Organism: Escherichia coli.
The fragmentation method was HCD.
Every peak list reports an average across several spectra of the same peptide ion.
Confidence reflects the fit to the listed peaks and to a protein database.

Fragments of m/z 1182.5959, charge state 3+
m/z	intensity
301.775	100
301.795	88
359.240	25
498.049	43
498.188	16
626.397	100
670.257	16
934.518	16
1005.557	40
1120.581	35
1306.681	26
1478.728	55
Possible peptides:
#1 WSQNNGLQLQNLTIENTLGDSVDAGNHPAVALR: 60%
Ions assigned: 359.240 y3+; 626.397 y6+; 670.257 b6-NH3+; 934.518 y9+; 1005.557 y10+; 1120.581 y11+; 1306.681 y13+; 1478.728 y15+